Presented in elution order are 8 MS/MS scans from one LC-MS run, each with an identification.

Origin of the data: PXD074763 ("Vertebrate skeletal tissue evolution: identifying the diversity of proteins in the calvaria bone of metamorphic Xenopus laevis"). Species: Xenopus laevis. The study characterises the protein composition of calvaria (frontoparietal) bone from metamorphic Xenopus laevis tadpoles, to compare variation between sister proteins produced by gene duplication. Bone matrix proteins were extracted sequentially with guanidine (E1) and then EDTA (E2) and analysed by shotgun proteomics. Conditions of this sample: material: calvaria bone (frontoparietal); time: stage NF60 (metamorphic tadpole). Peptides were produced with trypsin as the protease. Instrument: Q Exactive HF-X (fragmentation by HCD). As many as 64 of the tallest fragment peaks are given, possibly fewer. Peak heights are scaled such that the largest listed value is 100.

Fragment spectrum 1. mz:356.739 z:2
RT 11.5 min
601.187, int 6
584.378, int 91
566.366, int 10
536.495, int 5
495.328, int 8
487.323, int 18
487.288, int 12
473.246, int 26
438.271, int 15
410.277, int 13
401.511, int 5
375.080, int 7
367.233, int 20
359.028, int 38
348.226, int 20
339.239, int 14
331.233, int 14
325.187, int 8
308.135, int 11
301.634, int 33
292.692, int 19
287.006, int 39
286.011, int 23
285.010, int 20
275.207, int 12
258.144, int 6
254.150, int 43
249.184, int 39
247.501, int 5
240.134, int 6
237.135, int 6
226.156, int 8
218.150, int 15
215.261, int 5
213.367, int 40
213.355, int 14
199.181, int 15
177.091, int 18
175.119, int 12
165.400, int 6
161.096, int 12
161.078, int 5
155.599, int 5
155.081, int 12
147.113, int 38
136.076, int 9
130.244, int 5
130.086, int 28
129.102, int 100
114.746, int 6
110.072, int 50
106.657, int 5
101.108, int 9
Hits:
1. KPGVIAK, fairly high, 95%
Intensity explained: 45%
Bonds covered: 5 of 6
Observed mass: 711.463 Da
Stretches of unproven order: G3-V4
Fragment matches:
601.187, int 6 ?
584.378, int 91 y6+
566.366, int 10 b6+
536.495, int 5 ?
495.328, int 8 b5+
487.323, int 18 y5+
487.288, int 12 ?
473.246, int 26 ?
438.271, int 15 int PGVIA
410.277, int 13 ?
401.511, int 5 ?
375.080, int 7 ?
367.233, int 20 int PGVI
359.028, int 38 ?
348.226, int 20 precursor-NH3++
339.239, int 14 ?
331.233, int 14 y3+
325.187, int 8 ?
308.135, int 11 ?
301.634, int 33 ?
292.692, int 19 y6++
287.006, int 39 ?
286.011, int 23 ?
285.010, int 20 ?
275.207, int 12 ?
258.144, int 6 ?
254.150, int 43 int PGV
249.184, int 39 ?
247.501, int 5 ?
240.134, int 6 ?
237.135, int 6 ?
226.156, int 8 b2+
218.150, int 15 y2+
215.261, int 5 ?
213.367, int 40 ?
213.355, int 14 ?
199.181, int 15 ?
177.091, int 18 ?
175.119, int 12 ?
165.400, int 6 ?
161.096, int 12 ?
161.078, int 5 ?
155.599, int 5 ?
155.081, int 12 ?
147.113, int 38 y1+
136.076, int 9 ?
130.244, int 5 ?
130.086, int 28 y1-NH3+
129.102, int 100 y1-H2O+
114.746, int 6 ?
110.072, int 50 ?
106.657, int 5 ?
101.108, int 9 a1+

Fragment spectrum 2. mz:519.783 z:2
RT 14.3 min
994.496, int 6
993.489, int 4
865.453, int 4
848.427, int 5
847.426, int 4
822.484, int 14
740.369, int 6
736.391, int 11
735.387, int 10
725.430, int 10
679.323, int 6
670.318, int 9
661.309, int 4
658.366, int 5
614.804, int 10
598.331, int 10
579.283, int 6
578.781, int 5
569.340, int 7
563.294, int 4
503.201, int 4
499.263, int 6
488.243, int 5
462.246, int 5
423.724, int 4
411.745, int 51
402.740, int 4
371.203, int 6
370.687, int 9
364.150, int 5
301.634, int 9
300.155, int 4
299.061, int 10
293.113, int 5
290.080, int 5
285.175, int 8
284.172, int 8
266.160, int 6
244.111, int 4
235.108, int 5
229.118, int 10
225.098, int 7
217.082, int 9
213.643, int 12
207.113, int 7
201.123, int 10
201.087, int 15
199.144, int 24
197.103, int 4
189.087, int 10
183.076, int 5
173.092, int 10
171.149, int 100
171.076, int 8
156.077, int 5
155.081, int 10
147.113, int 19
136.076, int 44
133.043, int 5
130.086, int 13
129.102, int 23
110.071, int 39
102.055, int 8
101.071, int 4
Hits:
1. TDPGVHATIK, fairly high, 90%
Intensity explained: 31%
Bonds covered: 4 of 9
Observed mass: 1037.551 Da
Stretches of unproven order: T1-D2, G4-V5, H6-I9
Fragment matches:
994.496, int 6 ?
993.489, int 4 ?
865.453, int 4 ?
848.427, int 5 ?
847.426, int 4 ?
822.484, int 14 y8+
740.369, int 6 ?
736.391, int 11 ?
735.387, int 10 ?
725.430, int 10 y7+
679.323, int 6 ?
670.318, int 9 ?
661.309, int 4 ?
658.366, int 5 ?
614.804, int 10 ?
598.331, int 10 ?
579.283, int 6 ?
578.781, int 5 ?
569.340, int 7 y5+
563.294, int 4 int PGVHAT
503.201, int 4 ?
499.263, int 6 ?
488.243, int 5 ?
462.246, int 5 int PGVHA
423.724, int 4 ?
411.745, int 51 y8++
402.740, int 4 y8-H2O++
371.203, int 6 ?
370.687, int 9 ?
364.150, int 5 ?
301.634, int 9 ?
300.155, int 4 ?
299.061, int 10 ?
293.113, int 5 ?
290.080, int 5 ?
285.175, int 8 y5++
284.172, int 8 ?
266.160, int 6 ?
244.111, int 4 ?
235.108, int 5 ?
229.118, int 10 ?
225.098, int 7 ?
217.082, int 9 b2+
213.643, int 12 ?
207.113, int 7 ?
201.123, int 10 ?
201.087, int 15 ?
199.144, int 24 ?
197.103, int 4 ?
189.087, int 10 a2+
183.076, int 5 ?
173.092, int 10 ?
171.149, int 100 ?
171.076, int 8 ?
156.077, int 5 ?
155.081, int 10 ?
147.113, int 19 y1+
136.076, int 44 ?
133.043, int 5 ?
130.086, int 13 y1-NH3+
129.102, int 23 y1-H2O+
110.071, int 39 imm(H)
102.055, int 8 ?
101.071, int 4 ?
Likely interfering peptide: VVEAYEQHVQSHK (3+), giving b2+ 199.14, y2+ 284.17, y3+ 371.20, y4+ 499.26, y5+ 598.33, y6+ 735.39

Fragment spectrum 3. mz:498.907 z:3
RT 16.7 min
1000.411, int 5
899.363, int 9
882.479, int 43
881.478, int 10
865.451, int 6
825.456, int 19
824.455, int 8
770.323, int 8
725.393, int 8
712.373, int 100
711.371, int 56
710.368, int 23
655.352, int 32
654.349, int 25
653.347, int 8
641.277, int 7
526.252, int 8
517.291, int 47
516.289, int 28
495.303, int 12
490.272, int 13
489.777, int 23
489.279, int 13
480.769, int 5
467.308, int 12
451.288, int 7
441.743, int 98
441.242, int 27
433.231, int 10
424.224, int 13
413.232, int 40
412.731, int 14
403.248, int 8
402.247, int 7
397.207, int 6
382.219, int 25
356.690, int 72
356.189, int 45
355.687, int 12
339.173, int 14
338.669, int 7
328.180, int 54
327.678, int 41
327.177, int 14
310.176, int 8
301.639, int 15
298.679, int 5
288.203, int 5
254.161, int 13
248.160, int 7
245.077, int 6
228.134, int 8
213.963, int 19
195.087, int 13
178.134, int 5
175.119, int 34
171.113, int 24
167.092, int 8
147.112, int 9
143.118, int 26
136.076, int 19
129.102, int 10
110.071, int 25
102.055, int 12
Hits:
1. RPQITEEDESYK, fairly high, 90%
Intensity explained: 14%
Bonds covered: 10 of 11
Observed mass: 1493.699 Da
Stretches of unproven order: R1-P2
Fragment matches:
1000.411, int 5 y8+
899.363, int 9 y7+
882.479, int 43 ?
881.478, int 10 ?
865.451, int 6 ?
825.456, int 19 ?
824.455, int 8 ?
770.323, int 8 y6+
725.393, int 8 b6+
712.373, int 100 ?
711.371, int 56 ?
710.368, int 23 ?
655.352, int 32 ?
654.349, int 25 ?
653.347, int 8 ?
641.277, int 7 y5+
526.252, int 8 y4+
517.291, int 47 ?
516.289, int 28 ?
495.303, int 12 b4+
490.272, int 13 ?
489.777, int 23 ?
489.279, int 13 ?
480.769, int 5 ?
467.308, int 12 a4+
451.288, int 7 ?
441.743, int 98 ?
441.242, int 27 ?
433.231, int 10 ?
424.224, int 13 ?
413.232, int 40 ?
412.731, int 14 ?
403.248, int 8 ?
402.247, int 7 ?
397.207, int 6 y3+
382.219, int 25 b3+
356.690, int 72 ?
356.189, int 45 ?
355.687, int 12 ?
339.173, int 14 ?
338.669, int 7 ?
328.180, int 54 ?
327.678, int 41 ?
327.177, int 14 ?
310.176, int 8 y2+
301.639, int 15 ?
298.679, int 5 b5++
288.203, int 5 ?
254.161, int 13 b2+
248.160, int 7 ?
245.077, int 6 ?
228.134, int 8 ?
213.963, int 19 ?
195.087, int 13 ?
178.134, int 5 ?
175.119, int 34 ?
171.113, int 24 ?
167.092, int 8 ?
147.112, int 9 y1+
143.118, int 26 ?
136.076, int 19 imm(Y)
129.102, int 10 y1-H2O+
110.071, int 25 ?
102.055, int 12 imm(E)

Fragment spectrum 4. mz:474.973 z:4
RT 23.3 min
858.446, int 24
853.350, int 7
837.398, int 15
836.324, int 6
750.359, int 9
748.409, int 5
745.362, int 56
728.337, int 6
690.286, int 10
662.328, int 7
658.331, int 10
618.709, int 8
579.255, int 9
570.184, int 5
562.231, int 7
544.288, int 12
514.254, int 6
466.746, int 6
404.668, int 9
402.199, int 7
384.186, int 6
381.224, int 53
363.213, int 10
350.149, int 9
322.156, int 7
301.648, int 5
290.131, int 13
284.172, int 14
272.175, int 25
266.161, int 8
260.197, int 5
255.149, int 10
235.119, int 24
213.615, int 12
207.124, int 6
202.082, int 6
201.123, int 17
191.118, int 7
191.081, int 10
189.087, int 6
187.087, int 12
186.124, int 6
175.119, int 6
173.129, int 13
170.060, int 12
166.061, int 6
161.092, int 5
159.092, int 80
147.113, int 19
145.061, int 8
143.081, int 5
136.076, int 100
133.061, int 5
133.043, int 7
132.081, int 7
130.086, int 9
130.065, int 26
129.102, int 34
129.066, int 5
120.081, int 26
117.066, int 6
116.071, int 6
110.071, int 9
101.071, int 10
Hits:
1. SGKEC[Carbamidomethyl]QYWISNYPHK, high, 99%
Intensity explained: 69%
Bonds covered: 12 of 14
Observed mass: 1895.863 Da
Stretches of unproven order: S1-G2, K3-E4
Fragment matches:
858.446, int 24 y7+
853.350, int 7 b7+
837.398, int 15 ?
836.324, int 6 b7-NH3+
750.359, int 9 ?
748.409, int 5 ?
745.362, int 56 y6+
728.337, int 6 y6-NH3+
690.286, int 10 b6+
662.328, int 7 ?
658.331, int 10 y5+
618.709, int 8 ?
579.255, int 9 ?
570.184, int 5 ?
562.231, int 7 b5+
544.288, int 12 y4+
514.254, int 6 y8-NH3++
466.746, int 6 ?
404.668, int 9 ?
402.199, int 7 b4+
384.186, int 6 b4-H2O+
381.224, int 53 y3+
363.213, int 10 y3-H2O+
350.149, int 9 int YW
322.156, int 7 int YW-CO
301.648, int 5 ?
290.131, int 13 ?
284.172, int 14 y2+
272.175, int 25 ?
266.161, int 8 y2-H2O+
260.197, int 5 ?
255.149, int 10 ?
235.119, int 24 int PH
213.615, int 12 ?
207.124, int 6 int PH-CO
202.082, int 6 int SN
201.123, int 17 int IS
191.118, int 7 y3++
191.081, int 10 ?
189.087, int 6 ?
187.087, int 12 ?
186.124, int 6 int GK
175.119, int 6 ?
173.129, int 13 int IS-CO
170.060, int 12 ?
166.061, int 6 ?
161.092, int 5 ?
159.092, int 80 imm(W)
147.113, int 19 y1+
145.061, int 8 b2+
143.081, int 5 ?
136.076, int 100 imm(Y)
133.061, int 5 ?
133.043, int 7 imm(C(cam))
132.081, int 7 ?
130.086, int 9 y1-NH3+
130.065, int 26 ?
129.102, int 34 y1-H2O+
129.066, int 5 ?
120.081, int 26 ?
117.066, int 6 a2+
116.071, int 6 ?
110.071, int 9 imm(H)
101.071, int 10 imm(Q)

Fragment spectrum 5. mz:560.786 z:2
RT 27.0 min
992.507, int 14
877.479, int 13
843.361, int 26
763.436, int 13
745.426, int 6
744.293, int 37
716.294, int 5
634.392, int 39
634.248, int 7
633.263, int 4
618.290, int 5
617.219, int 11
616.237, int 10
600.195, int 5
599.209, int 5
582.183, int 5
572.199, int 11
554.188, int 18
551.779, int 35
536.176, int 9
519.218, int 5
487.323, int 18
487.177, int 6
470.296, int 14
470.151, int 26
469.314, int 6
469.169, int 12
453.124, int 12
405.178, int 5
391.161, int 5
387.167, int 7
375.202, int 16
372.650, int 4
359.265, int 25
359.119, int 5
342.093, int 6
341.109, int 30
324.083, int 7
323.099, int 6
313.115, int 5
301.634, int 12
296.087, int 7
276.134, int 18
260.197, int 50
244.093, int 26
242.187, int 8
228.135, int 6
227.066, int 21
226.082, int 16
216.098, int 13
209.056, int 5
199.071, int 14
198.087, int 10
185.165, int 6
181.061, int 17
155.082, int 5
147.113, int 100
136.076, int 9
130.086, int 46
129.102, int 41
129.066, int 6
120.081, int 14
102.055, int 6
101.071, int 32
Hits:
1. QDNEFQVIK, high, 99%
Intensity explained: 80%
Bonds covered: 8 of 8
Observed mass: 1119.557 Da
Stretches of unproven order: none
Fragment matches:
992.507, int 14 y8+
877.479, int 13 y7+
843.361, int 26 b7-H2O+
763.436, int 13 y6+
745.426, int 6 y6-H2O+
744.293, int 37 b6-H2O+
716.294, int 5 ?
634.392, int 39 y5+
634.248, int 7 b5+
633.263, int 4 ?
618.290, int 5 ?
617.219, int 11 b5-NH3+
616.237, int 10 b5-H2O+
600.195, int 5 ?
599.209, int 5 ?
582.183, int 5 ?
572.199, int 11 ?
554.188, int 18 ?
551.779, int 35 precursor-H2O++
536.176, int 9 ?
519.218, int 5 int NEFQ
487.323, int 18 y4+
487.177, int 6 b4+
470.296, int 14 y4-NH3+
470.151, int 26 b4-NH3+
469.314, int 6 y4-H2O+
469.169, int 12 b4-H2O+
453.124, int 12 ?
405.178, int 5 int EFQ
391.161, int 5 int NEF
387.167, int 7 int EFQ-H2O
375.202, int 16 int FQV
372.650, int 4 ?
359.265, int 25 y3+
359.119, int 5 int DNE
342.093, int 6 ?
341.109, int 30 b3-NH3+
324.083, int 7 ?
323.099, int 6 ?
313.115, int 5 ?
301.634, int 12 ?
296.087, int 7 ?
276.134, int 18 int FQ
260.197, int 50 y2+
244.093, int 26 b2+
242.187, int 8 y2-H2O+
228.135, int 6 int QV
227.066, int 21 b2-NH3+
226.082, int 16 b2-H2O+
216.098, int 13 a2+
209.056, int 5 ?
199.071, int 14 ?
198.087, int 10 ?
185.165, int 6 ?
181.061, int 17 ?
155.082, int 5 ?
147.113, int 100 y1+
136.076, int 9 ?
130.086, int 46 y1-NH3+
129.102, int 41 y1-H2O+
129.066, int 6 ?
120.081, int 14 imm(F)
102.055, int 6 imm(E)
101.071, int 32 a1+

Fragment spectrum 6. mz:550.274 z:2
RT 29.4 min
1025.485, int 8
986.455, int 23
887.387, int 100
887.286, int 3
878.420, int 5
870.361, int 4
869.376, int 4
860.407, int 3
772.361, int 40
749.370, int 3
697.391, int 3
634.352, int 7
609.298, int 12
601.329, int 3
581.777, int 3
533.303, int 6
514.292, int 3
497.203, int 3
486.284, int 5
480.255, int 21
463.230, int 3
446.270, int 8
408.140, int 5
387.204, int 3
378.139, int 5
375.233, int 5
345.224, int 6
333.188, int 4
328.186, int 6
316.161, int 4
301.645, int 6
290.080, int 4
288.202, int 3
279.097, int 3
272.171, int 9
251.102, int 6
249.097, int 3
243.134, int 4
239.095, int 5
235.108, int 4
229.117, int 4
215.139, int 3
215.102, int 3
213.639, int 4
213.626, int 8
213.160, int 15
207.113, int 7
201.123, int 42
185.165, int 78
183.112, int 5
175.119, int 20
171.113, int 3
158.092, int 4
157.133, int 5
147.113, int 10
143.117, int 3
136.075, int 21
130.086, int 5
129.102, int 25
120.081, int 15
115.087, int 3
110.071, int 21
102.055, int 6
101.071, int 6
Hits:
1. IVDYEFSAR, high, 99%
Intensity explained: 61%
Bonds covered: 7 of 8
Observed mass: 1098.533 Da
Stretches of unproven order: S7-A8
Fragment matches:
1025.485, int 8 ?
986.455, int 23 y8+
887.387, int 100 y7+
887.286, int 3 ?
878.420, int 5 ?
870.361, int 4 y7-NH3+
869.376, int 4 y7-H2O+
860.407, int 3 ?
772.361, int 40 y6+
749.370, int 3 ?
697.391, int 3 ?
634.352, int 7 ?
609.298, int 12 y5+
601.329, int 3 ?
581.777, int 3 ?
533.303, int 6 ?
514.292, int 3 ?
497.203, int 3 ?
486.284, int 5 ?
480.255, int 21 y4+
463.230, int 3 y4-NH3+
446.270, int 8 ?
408.140, int 5 int DYE
387.204, int 3 ?
378.139, int 5 ?
375.233, int 5 ?
345.224, int 6 ?
333.188, int 4 y3+
328.186, int 6 b3+
316.161, int 4 y3-NH3+
301.645, int 6 ?
290.080, int 4 ?
288.202, int 3 ?
279.097, int 3 int DY
272.171, int 9 ?
251.102, int 6 int DY-CO
249.097, int 3 ?
243.134, int 4 ?
239.095, int 5 ?
235.108, int 4 int FS
229.117, int 4 ?
215.139, int 3 ?
215.102, int 3 int VD
213.639, int 4 ?
213.626, int 8 ?
213.160, int 15 b2+
207.113, int 7 int FS-CO
201.123, int 42 ?
185.165, int 78 a2+
183.112, int 5 ?
175.119, int 20 y1+
171.113, int 3 ?
158.092, int 4 y1-NH3+
157.133, int 5 ?
147.113, int 10 ?
143.117, int 3 ?
136.075, int 21 imm(Y)
130.086, int 5 ?
129.102, int 25 ?
120.081, int 15 imm(F)
115.087, int 3 ?
110.071, int 21 ?
102.055, int 6 imm(E)
101.071, int 6 ?

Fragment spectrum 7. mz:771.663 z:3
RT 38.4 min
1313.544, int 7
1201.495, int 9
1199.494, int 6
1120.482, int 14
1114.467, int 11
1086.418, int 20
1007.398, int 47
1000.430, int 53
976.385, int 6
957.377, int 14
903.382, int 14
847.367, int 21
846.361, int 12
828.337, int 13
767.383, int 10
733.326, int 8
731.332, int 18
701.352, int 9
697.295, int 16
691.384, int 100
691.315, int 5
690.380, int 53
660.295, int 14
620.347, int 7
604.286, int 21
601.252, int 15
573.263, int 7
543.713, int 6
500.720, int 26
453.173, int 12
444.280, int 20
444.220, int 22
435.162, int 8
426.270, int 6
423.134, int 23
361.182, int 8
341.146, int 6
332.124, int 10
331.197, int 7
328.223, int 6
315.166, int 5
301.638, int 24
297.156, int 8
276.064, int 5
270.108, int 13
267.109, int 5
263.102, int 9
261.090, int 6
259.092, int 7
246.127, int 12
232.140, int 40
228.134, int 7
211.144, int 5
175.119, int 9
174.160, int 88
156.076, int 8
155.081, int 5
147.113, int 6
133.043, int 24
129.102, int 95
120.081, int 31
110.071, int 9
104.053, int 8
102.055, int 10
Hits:
1. EHADPFMEELNPGDASEPDGR, high, 99%
Intensity explained: 36%
Bonds covered: 16 of 20
Observed mass: 2311.967 Da
Stretches of unproven order: E1-H2, A3-D4, P5-F6, P18-D19
Fragment matches:
1313.544, int 7 b11+
1201.495, int 9 ?
1199.494, int 6 b10+
1120.482, int 14 ?
1114.467, int 11 y11+
1086.418, int 20 b9+
1007.398, int 47 ?
1000.430, int 53 y10+
976.385, int 6 ?
957.377, int 14 b8+
903.382, int 14 y9+
847.367, int 21 ?
846.361, int 12 y8+
828.337, int 13 b7+
767.383, int 10 ?
733.326, int 8 ?
731.332, int 18 y7+
701.352, int 9 ?
697.295, int 16 b6+
691.384, int 100 ?
691.315, int 5 ?
690.380, int 53 ?
660.295, int 14 y6+
620.347, int 7 ?
604.286, int 21 ?
601.252, int 15 ?
573.263, int 7 y5+
543.713, int 6 b9++
500.720, int 26 y10++
453.173, int 12 b4+
444.280, int 20 ?
444.220, int 22 y4+
435.162, int 8 b4-H2O+
426.270, int 6 ?
423.134, int 23 ?
361.182, int 8 ?
341.146, int 6 int PGDA
332.124, int 10 ?
331.197, int 7 ?
328.223, int 6 ?
315.166, int 5 ?
301.638, int 24 ?
297.156, int 8 ?
276.064, int 5 ?
270.108, int 13 int PGD
267.109, int 5 b2+
263.102, int 9 ?
261.090, int 6 ?
259.092, int 7 ?
246.127, int 12 ?
232.140, int 40 y2+
228.134, int 7 ?
211.144, int 5 ?
175.119, int 9 y1+
174.160, int 88 ?
156.076, int 8 ?
155.081, int 5 ?
147.113, int 6 ?
133.043, int 24 ?
129.102, int 95 ?
120.081, int 31 imm(F)
110.071, int 9 imm(H)
104.053, int 8 imm(M)
102.055, int 10 a1+

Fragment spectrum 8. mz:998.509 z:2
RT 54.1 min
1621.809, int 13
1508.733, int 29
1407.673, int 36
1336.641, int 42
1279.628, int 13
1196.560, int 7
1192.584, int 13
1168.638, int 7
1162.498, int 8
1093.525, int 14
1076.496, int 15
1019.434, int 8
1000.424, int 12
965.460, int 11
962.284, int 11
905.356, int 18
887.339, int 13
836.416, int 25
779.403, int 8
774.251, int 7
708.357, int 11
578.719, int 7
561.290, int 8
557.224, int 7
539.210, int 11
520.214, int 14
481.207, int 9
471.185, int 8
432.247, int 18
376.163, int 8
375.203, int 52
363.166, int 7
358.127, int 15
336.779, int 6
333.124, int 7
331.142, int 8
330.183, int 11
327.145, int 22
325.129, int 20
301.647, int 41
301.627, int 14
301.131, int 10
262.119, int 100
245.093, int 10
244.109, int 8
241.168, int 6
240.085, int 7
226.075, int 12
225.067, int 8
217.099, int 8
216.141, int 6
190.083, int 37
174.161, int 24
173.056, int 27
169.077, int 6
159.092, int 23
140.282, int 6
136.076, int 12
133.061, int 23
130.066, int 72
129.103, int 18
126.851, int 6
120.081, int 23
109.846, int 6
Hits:
1. FNLLTAGSVQEGAFEGLDK, high, 99%
Intensity explained: 43%
Bonds covered: 15 of 18
Observed mass: 1995.003 Da
Stretches of unproven order: F1-N2, L17-K19
Fragment matches:
1621.809, int 13 b16+
1508.733, int 29 y15+
1407.673, int 36 y14+
1336.641, int 42 y13+
1279.628, int 13 y12+
1196.560, int 7 ?
1192.584, int 13 y11+
1168.638, int 7 ?
1162.498, int 8 ?
1093.525, int 14 y10+
1076.496, int 15 y10-NH3+
1019.434, int 8 ?
1000.424, int 12 ?
965.460, int 11 y9+
962.284, int 11 ?
905.356, int 18 ?
887.339, int 13 ?
836.416, int 25 y8+
779.403, int 8 y7+
774.251, int 7 ?
708.357, int 11 y6+
578.719, int 7 ?
561.290, int 8 y5+
557.224, int 7 ?
539.210, int 11 ?
520.214, int 14 ?
481.207, int 9 ?
471.185, int 8 ?
432.247, int 18 y4+
376.163, int 8 ?
375.203, int 52 b3+
363.166, int 7 ?
358.127, int 15 ?
336.779, int 6 ?
333.124, int 7 ?
331.142, int 8 ?
330.183, int 11 ?
327.145, int 22 ?
325.129, int 20 ?
301.647, int 41 ?
301.627, int 14 ?
301.131, int 10 ?
262.119, int 100 b2+
245.093, int 10 b2-NH3+
244.109, int 8 b2-H2O+
241.168, int 6 ?
240.085, int 7 ?
226.075, int 12 ?
225.067, int 8 ?
217.099, int 8 ?
216.141, int 6 ?
190.083, int 37 ?
174.161, int 24 ?
173.056, int 27 ?
169.077, int 6 ?
159.092, int 23 ?
140.282, int 6 ?
136.076, int 12 ?
133.061, int 23 ?
130.066, int 72 ?
129.103, int 18 y1-H2O+
126.851, int 6 ?
120.081, int 23 imm(F)
109.846, int 6 ?